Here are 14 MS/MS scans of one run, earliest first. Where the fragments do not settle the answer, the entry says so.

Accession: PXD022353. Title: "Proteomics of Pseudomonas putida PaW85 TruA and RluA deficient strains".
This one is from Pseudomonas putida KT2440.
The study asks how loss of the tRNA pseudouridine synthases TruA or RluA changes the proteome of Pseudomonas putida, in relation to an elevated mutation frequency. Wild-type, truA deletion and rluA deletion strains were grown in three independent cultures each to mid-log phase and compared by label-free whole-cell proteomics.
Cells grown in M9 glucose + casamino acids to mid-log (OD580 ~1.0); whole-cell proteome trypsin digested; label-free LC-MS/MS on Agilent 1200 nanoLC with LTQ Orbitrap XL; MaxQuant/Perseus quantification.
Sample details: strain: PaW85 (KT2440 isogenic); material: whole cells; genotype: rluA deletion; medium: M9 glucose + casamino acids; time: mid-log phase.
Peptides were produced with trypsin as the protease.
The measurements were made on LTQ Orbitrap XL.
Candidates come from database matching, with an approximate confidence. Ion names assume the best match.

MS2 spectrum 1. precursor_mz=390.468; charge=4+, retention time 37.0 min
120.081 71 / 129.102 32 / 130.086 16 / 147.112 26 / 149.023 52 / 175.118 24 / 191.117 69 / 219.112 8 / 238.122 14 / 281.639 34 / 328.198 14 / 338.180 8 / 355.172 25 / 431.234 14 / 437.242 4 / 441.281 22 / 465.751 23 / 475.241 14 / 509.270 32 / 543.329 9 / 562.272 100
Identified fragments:
129.102	y1-18
130.086	y1-17
147.112	y1
328.198	b4
437.242	y8(2+)
441.281	b5
465.751	y9(2+)
509.270	y10(2+)
ID: KAAGLTSGSARPN[Deamidated]TVK
Chance of being right: 80%
Observed mass: 1557.843 Da

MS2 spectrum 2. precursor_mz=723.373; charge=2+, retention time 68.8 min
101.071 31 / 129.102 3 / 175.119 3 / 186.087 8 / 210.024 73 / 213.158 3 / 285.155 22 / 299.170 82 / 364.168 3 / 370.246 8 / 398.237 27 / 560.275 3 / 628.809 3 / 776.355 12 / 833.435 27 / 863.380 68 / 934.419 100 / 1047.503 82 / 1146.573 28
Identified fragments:
101.071	immonium Q
175.119	y1
186.087	int. GQ
213.158	int. VL
285.155	int. GQV
299.170	b3
370.246	a4
398.237	b4
560.275	y4
628.809	y11-18(2+)
776.355	y6
863.380	y7
934.419	y8
1047.503	y9
1146.573	y10
ID: IGQVLASTDEQQR via the M+1 peak
Chance of being right: 99%
Mods: none
Calculated monoisotopic mass: 1443.7318 Da
Intensity explained: 82%
Observed mass: 1444.731 Da (M+1 peak)

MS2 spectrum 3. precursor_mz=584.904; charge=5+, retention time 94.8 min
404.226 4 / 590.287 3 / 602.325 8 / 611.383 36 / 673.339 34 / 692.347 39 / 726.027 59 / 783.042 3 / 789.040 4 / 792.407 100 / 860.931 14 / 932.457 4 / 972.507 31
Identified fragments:
404.226	y4
590.287	y6
611.383	b6
673.339	y19(3+)
692.347	y20(3+)
726.027	y21(3+)
792.407	y15(2+)
860.931	y16(2+)
ID: KLLAQGMTGPEAHPLSRPSQVEGEAASR via the M+3 peak
Chance of being right: 85%
Mods: none
Calculated monoisotopic mass: 2916.4876 Da
Intensity explained: 85%
Observed mass: 2919.484 Da (M+3 peak)

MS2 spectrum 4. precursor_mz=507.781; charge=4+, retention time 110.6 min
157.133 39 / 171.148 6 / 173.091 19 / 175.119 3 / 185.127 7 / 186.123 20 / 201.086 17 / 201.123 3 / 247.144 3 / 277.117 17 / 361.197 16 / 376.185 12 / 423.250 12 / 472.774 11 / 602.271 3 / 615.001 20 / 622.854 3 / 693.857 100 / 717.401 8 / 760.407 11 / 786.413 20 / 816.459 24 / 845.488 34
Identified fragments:
157.133	a2
173.091	int. EA-28
175.119	y1
185.127	b2
186.123	int. GK
201.086	int. EA
201.123	int. LS
472.774	y8(2+)
615.001	y17(3+)
693.857	y12(2+)
717.401	y6
786.413	y14(2+)
ID: ALSALGKPSEEARPGFLQR via the M+1 peak
Chance of being right: 80%
Runners-up: ALSALGKPGEETRPGFLQR via the M+1 peak, 10%
Different peptides fit this precursor.
Observed mass: 2027.095 Da (M+1 peak)

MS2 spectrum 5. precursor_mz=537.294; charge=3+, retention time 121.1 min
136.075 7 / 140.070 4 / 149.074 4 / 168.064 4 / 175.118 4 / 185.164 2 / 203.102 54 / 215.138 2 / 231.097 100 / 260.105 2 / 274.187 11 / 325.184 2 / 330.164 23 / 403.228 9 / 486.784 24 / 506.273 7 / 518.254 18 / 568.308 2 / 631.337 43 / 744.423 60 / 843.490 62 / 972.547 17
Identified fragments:
136.075	immonium Y
175.118	y1
260.105	b2
486.784	y8(2+)
506.273	y4
568.308	y9(2+)
972.547	y8
ID: MQTLYPQIKPYAR via the M+1 peak
Chance of being right: 80%
Observed mass: 1608.860 Da (M+1 peak)

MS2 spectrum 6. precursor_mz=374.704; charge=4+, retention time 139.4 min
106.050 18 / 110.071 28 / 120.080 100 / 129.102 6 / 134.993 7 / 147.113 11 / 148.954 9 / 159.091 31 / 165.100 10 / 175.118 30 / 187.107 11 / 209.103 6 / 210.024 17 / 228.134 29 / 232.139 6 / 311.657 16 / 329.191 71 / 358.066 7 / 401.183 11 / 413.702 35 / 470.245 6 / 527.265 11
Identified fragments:
110.071	immonium H
120.080	immonium F
165.100	y3(2+)
175.118	y1
209.103	b2
228.134	int. LN
232.139	y2
311.657	b5(2+)
329.191	y3
413.702	b7(2+)
470.245	b8(2+)
527.265	b9(2+)
ID: HAYLHFGLNIPGR via the M+1 peak
Chance of being right: 50%
Runners-up: HAYLHFGLNLPGR via the M+1 peak, 50%
Mass alone cannot separate the I and L versions.
Observed mass: 1494.787 Da (M+1 peak)

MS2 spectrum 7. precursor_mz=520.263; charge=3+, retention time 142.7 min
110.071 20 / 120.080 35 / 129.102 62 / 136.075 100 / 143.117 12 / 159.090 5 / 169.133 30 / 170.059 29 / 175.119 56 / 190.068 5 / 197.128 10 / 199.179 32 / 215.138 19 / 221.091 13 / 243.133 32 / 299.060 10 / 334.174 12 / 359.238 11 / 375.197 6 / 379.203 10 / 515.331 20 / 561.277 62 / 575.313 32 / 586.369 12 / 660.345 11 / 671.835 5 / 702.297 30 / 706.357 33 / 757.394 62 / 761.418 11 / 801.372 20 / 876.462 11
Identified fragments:
110.071	immonium H
120.080	immonium F
159.090	immonium W
175.119	y1
375.197	y3
379.203	y6(2+)
561.277	y4
660.345	y5
702.297	b6
757.394	y6
801.372	b7
ID: M[Oxidation]FHVGNVPVWAER via the M+1 peak
Chance of being right: 90%
Mods: oxidation on M1
Calculated monoisotopic mass: 1556.7558 Da
Intensity explained: 39%
Observed mass: 1557.767 Da (M+1 peak)

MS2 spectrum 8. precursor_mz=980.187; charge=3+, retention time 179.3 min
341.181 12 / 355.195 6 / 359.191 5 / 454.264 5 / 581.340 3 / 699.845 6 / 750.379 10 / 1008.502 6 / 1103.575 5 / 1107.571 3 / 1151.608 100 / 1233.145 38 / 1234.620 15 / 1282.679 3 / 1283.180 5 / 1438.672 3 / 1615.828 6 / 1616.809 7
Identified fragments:
355.195	b4-18
359.191	int. SATV
454.264	b5-18
581.340	y5
1103.575	b12
1151.608	y22(2+)
1233.145	y23(2+)
1282.679	y24(2+)
1283.180	y24(2+) 13C
ID: ISATVYPGGSGIVDIEREVNLGQPIHSK via the M+2 peak
Chance of being right: 60%
Observed mass: 2937.539 Da (M+2 peak)

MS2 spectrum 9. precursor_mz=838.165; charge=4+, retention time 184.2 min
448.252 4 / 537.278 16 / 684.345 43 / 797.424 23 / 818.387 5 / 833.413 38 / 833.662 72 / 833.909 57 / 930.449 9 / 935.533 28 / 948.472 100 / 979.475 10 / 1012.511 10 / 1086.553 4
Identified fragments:
537.278	y4
684.345	y5
797.424	y6
818.387	b21(3+)
833.413	prec-18(4+)
833.662	prec-17(4+)
833.909	prec-17(4+) 13C
948.472	y16(2+)
1012.511	y17(2+)
ID: EGVKFHTTDYFKPSRPFNADDVLFTFNR via the M+1 peak
Chance of being right: 60%
Observed mass: 3348.631 Da (M+1 peak)

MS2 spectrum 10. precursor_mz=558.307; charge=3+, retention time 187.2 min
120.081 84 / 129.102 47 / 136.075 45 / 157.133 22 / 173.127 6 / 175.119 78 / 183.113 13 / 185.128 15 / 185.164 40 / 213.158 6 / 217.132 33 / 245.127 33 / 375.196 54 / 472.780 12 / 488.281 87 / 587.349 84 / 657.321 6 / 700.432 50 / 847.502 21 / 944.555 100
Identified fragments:
120.081	immonium F
157.133	a2
175.119	y1
185.128	b2
185.164	int. LV-28
213.158	int. LV
217.132	int. PF-28
245.127	int. PF
375.196	y3
472.780	y8(2+)
488.281	y4
587.349	y5
657.321	b7
700.432	y6
847.502	y7
944.555	y8
ID: LASEGQAAPFLVLAER via the M+1 peak
Chance of being right: 75%
Runners-up: LAGEGQTAPFLVLAER via the M+1 peak, 25%
Different peptides fit this precursor.
Observed mass: 1671.899 Da (M+1 peak)

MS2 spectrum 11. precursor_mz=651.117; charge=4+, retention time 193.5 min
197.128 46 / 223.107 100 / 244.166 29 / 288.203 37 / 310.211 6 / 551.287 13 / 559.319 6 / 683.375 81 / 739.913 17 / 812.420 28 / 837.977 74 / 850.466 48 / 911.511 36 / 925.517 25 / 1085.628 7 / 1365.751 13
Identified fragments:
197.128	int. PV
244.166	y2
310.211	int. LPV
683.375	y12(2+)
739.913	y13(2+)
812.420	b10
837.977	y15(2+)
925.517	b11
1085.628	b23(2+)
1365.751	y12
ID: GGTALAVNAGLPVLPIAHNAGKFWPK via the M+2 peak
Chance of being right: 60%
Observed mass: 2600.439 Da (M+2 peak)

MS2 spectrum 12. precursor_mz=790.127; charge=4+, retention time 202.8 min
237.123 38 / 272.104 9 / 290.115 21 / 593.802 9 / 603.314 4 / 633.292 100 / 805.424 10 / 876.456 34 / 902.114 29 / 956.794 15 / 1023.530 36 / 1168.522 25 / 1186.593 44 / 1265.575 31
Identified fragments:
272.104	b3-18
290.115	b3
593.802	y9(2+)
805.424	y6
876.456	y7
902.114	y24(3+)
1023.530	y8
1186.593	y9
ID: GMTYGGSLIRPEATGYGC[Carbamidomethyl]VYFAEEMLKR via the M+1 peak
Chance of being right: 60%
Observed mass: 3156.479 Da (M+1 peak)

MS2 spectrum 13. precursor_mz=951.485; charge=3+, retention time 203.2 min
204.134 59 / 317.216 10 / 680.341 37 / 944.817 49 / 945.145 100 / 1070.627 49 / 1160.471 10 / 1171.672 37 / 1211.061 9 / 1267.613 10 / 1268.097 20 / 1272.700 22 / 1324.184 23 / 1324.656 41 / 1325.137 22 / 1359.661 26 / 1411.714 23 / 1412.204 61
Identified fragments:
204.134	y2
317.216	y3
944.817	prec-18(3+)
945.145	prec-17(3+)
1070.627	y11
1171.672	y12
1211.061	b22(2+)
1267.613	b23(2+)
ID: EC[Carbamidomethyl]ENREQTLLFSATTGGAALRDIIGK via the M+2 peak
Chance of being right: 55%
Observed mass: 2851.433 Da (M+2 peak)

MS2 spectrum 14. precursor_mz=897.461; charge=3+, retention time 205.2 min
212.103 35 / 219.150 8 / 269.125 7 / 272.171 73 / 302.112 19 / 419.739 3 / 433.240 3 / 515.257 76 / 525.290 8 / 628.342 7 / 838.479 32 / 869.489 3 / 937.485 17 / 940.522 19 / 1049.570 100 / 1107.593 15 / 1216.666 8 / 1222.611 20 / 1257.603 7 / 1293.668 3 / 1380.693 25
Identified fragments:
212.103	int. PN
419.739	y7(2+)
515.257	y4
525.290	y9(2+)
628.342	y5
838.479	y7
1049.570	y9
1257.603	b12
ID: LTVINGEPDGNFPN[Deamidated]GIPNPLLPENR via the M+2 peak
Chance of being right: 40%
Runners-up: LTVIN[Deamidated]GEPDGNFPNGIPNPLLPENR via the M+2 peak, 15%
Observed mass: 2689.361 Da (M+2 peak)